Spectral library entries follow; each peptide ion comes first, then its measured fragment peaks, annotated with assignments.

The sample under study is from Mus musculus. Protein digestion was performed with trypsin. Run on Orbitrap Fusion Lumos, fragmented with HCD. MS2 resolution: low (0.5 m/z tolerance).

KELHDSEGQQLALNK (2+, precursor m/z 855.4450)
175.11	13	?
212.46	10	?
240.13	12	b2-18
243.34	15	?
244.27	14	?
261.13	54	y2
262.05	9	?
339.11	12	?
357.14	13	y3-17
371.44	15	b3
374.09	17	y3
375.29	10	?
381.27	9	?
408.85	9	?
412.12	11	?
445.38	17	y4
446.11	9	?
463.15	10	?
465.26	12	?
501.82	11	?
508.53	23	b4
558.25	10	y5
568.43	15	?
586.43	28	?
592.13	16	?
618.69	28	?
623.24	19	b5
624.28	18	?
633.31	21	?
669.44	43	?
685.98	22	?
717.44	19	?
726.10	42	?
727.16	23	?
759.21	15	?
760.39	16	?
784.10	19	?
816.53	21	?
847.11	100	?
847.99	38	?
857.62	63	?
914.50	13	?
918.58	9	?
929.16	10	?
936.22	9	?
1014.16	12	?
1038.11	9	?
1065.60	11	?
1075.89	11	?
1087.69	17	y10
1088.70	13	y10 M+1
1103.66	19	?
1152.60	11	b10
1171.79	13	?
1202.80	26	y11
1203.72	18	y11 M+1
1204.65	19	?
1266.52	16	?
1336.65	20	b12
1337.80	9	b12 M+1
1339.69	14	y12
1341.51	18	?
1449.80	13	b13
1453.73	9	?
Match probability: 0.99

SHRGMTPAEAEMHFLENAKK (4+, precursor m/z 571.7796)
129.08	51	y1-18
130.07	13	?
131.19	8	?
141.06	8	?
147.10	22	y1
187.12	13	?
201.13	10	?
225.10	14	b2
242.20	22	?
247.14	19	?
252.18	11	?
285.18	15	b5^2+
312.83	18	?
321.80	19	?
326.79	37	?
335.78	80	b6^2+
362.23	23	?
384.13	21	b7^2+ or b11-18^3+
419.88	41	b8^2+
475.40	10	?
479.31	21	b13^3+
484.18	21	b9^2+
484.82	10	?
494.04	12	y8^2+
539.06	94	y14^3+
560.72	42	?
567.61	71	prec-18^4+
626.32	17	?
652.32	28	b6-18
653.11	20	?
659.33	33	y11^2+
670.40	30	b6
671.32	20	?
703.39	13	?
723.92	46	y12^2+
724.79	19	?
736.52	100	?
737.37	36	?
759.51	47	y13^2+
800.51	9	?
808.10	90	y14^2+
808.94	46	?
849.42	18	y7
850.34	10	y7 M+1
858.51	8	y15^2+
914.15	5	?
917.44	6	?
939.17	5	?
970.20	11	b17^2+
973.47	6	?
987.39	6	?
1005.64	11	b18^2+
1006.48	4	?
1026.47	2	?
1073.51	2	?
1079.43	2	?
1080.52	2	?
1117.87	5	?
1155.47	2	?
1174.34	1	?
1243.52	2	?
1246.63	2	y10
1341.76	2	?
1371.67	1	?
Match probability: 0.99

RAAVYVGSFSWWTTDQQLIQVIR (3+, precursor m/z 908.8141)
129.17	13	a1
130.12	22	?
159.07	100	imm W
160.12	11	?
175.08	56	y1
187.02	10	?
227.16	9	?
228.24	11	b2
288.20	30	y2
387.23	26	y3
398.32	14	b4
467.25	12	?
498.41	12	y4-17
501.48	9	?
515.34	63	y4
516.30	10	y4 M+1
561.16	14	b5
576.26	9	?
603.99	25	b11-18^2+
628.48	33	y5
629.47	21	?
639.76	11	?
660.33	25	b6
661.38	9	b6 M+1
741.52	25	y6
742.63	16	?
751.07	15	y12^2+
756.68	9	b13^2+
760.41	12	?
798.01	10	b14-18^2+
804.54	17	b8
828.71	10	?
869.52	18	y7
870.56	16	?
873.69	13	?
891.20	10	?
951.56	10	b9
983.21	14	?
993.03	29	?
998.68	15	?
1020.46	12	b10-18
1024.27	13	?
1031.23	11	?
1038.64	26	b10
1039.68	15	b10 M+1
1048.98	12	b18^2+
1112.71	20	y9
1113.87	19	?
1169.95	9	b20^2+
1170.97	9	?
1184.25	9	?
1196.76	9	?
1213.65	29	y10 or y20^2+
1214.77	15	?
1224.72	38	b11
1225.76	25	b11 M+1
1226.81	18	?
1297.86	15	?
1314.89	47	y11
1315.81	15	y11 M+1
1383.11	9	?
1410.92	17	?
1411.96	12	?
1500.91	9	y12
Match probability: 0.99

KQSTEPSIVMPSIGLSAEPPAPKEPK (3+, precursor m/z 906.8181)
129.06	23	y1-18 or b2^2+
185.15	12	?
226.14	11	y2-18
244.10	38	y2
280.20	10	?
298.19	16	?
355.13	19	y3-18
356.12	8	?
357.30	10	?
427.27	10	b4-18 or b8-18^2+
429.13	12	?
432.40	53	y8^2+
485.36	10	?
486.11	12	?
488.17	9	?
555.58	9	?
556.45	9	?
574.22	21	b5
585.42	8	?
598.34	21	y5
599.52	17	?
620.56	10	?
655.32	10	?
660.93	23	y13^2+
671.28	9	b6
690.76	17	?
724.60	12	?
728.67	23	b14^2+
762.74	10	?
766.53	13	y7
785.03	20	b15^2+
792.01	15	?
809.57	40	y16^2+
820.47	20	?
855.19	18	b17-18^2+
863.55	100	y8
864.46	47	y8 M+1
875.37	34	y17^2+
900.98	19	prec-18^3+
901.61	30	?
970.47	28	b9
971.46	33	?
1015.40	14	?
1055.86	15	?
1056.74	17	?
1063.64	23	y10
1064.58	20	y10 M+1
1073.28	29	y21^2+
1101.56	46	b10
1102.57	27	b10 M+1
1112.45	22	?
1148.48	16	?
1150.74	25	y11
1151.69	17	y11 M+1
1212.28	14	?
1231.94	22	y24^2+
1232.70	11	?
1238.42	33	b24^2+
1239.24	14	?
1286.81	8	b25^2+ or y25-18^2+
1320.69	19	y13
1321.82	16	y13 M+1
1399.90	10	?
1617.92	11	y16
Match probability: 0.99